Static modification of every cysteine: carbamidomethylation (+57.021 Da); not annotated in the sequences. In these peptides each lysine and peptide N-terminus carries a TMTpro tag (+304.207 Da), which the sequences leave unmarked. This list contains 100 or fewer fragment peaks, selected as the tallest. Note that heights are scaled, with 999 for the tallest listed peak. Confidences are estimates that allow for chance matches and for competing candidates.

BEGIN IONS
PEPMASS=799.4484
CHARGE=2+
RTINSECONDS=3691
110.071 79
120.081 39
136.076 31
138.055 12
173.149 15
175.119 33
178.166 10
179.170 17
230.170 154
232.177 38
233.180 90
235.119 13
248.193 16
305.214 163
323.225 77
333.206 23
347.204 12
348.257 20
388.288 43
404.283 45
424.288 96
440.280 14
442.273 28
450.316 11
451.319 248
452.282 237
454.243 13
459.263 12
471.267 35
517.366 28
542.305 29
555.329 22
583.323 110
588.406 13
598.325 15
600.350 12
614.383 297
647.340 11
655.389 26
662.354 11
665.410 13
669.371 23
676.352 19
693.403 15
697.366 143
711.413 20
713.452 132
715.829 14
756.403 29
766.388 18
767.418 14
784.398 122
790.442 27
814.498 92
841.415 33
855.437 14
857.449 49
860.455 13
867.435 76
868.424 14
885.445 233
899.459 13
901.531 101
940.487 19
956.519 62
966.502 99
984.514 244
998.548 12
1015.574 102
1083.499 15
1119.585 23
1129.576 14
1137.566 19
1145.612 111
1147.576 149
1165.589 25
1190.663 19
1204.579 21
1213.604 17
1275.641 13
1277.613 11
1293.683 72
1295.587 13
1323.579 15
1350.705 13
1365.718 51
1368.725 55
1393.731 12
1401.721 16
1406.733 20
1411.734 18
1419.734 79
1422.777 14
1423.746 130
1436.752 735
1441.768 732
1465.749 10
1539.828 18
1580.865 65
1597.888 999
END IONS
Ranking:
1) FMNSTVYK - 99%
Chemical formula: C61[13C]14H118N12[15N]4O19S
Precursor mass error: -0.5 ppm
Matched intensity: 54%
Bonds covered: 7 of 7
Taxon: Rattus norvegicus
Observed mass: 1596.882 Da
Order taken from the database: none
Identified fragments:
y1 451.319
y2 614.383
y3 713.452
y4 814.498
y5 901.531
y6 1015.574
b1 452.282
b2 583.323
b3 697.366
b4 784.398
b5 885.445
b6 984.514
b7 1147.576
y6-NH3 998.548
b4-H2O 766.388
b5-H2O 867.435
b5-NH3 868.424
b6-H2O 966.502
b7-H2O 1129.576
a1 424.288
a2 555.329
a3 669.371
a4 756.403
a5 857.449
a6 956.519
a7 1119.585
prec-H2O(2+) 790.442
prec 1597.888
immonium F 120.081
immonium Y 136.076
intact tag 305.214

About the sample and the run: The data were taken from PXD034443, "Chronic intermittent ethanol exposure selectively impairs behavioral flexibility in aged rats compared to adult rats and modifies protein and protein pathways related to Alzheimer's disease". Sample organism: Rattus norvegicus. The sample: material: hippocampus; time: young adult (8 weeks old at start); tmt mix: ethanol gavage and water gavage rats; fraction: 18. Digestion: trypsin. These spectra were measured on Q Exactive HF.